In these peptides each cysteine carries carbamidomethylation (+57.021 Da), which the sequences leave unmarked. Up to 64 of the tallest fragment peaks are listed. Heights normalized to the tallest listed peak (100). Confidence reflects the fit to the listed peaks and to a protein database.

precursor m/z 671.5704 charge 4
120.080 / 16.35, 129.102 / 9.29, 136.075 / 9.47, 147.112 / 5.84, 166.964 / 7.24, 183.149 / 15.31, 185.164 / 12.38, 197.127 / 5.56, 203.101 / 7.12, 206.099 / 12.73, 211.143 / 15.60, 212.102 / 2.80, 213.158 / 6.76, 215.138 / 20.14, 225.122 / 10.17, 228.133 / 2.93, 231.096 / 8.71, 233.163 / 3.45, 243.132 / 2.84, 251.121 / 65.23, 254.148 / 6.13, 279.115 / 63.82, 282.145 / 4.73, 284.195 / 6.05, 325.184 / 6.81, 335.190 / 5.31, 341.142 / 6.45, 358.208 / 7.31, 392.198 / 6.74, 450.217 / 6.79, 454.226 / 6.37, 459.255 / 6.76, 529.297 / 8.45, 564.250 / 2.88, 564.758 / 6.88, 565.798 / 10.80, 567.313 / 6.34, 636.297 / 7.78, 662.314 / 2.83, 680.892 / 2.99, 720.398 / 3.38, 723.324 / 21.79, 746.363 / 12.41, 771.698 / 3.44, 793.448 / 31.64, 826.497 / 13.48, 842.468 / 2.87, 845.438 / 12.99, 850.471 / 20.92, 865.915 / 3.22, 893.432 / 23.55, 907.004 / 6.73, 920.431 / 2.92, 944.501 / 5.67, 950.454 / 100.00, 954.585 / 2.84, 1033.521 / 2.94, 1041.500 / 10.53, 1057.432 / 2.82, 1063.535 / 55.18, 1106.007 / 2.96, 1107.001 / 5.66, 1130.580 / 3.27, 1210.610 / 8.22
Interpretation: [+43.0058]-INASKNQQDDGKMFIGGLSWDTSK, 90%
Formula: C114H179N33O40S
Bond coverage: 9 of 23
Source protein: Heterogeneous nuclear ribonucleoprotein D-like (HNRNPDL, O14979)
Protein positions: 138-161
Taxon: Homo sapiens
Order not shown by the fragments: I1-M13, G17-L18, T22-S23
Peak assignments: Imm-F = 120.08; a1 = 129.10; y1 = 147.11; IGG internal = 228.13; y3 = 335.19; MFI internal = 392.20; y4 = 450.22; y5 = 636.30; y12-18^2 = 662.31; y6 = 723.32; y8 = 893.43; y9 = 950.45; y10 = 1063.54; y11 = 1210.61

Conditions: Biological source: Homo sapiens. Digestion protease: trypsin. Tandem mass spectra were obtained by HCD.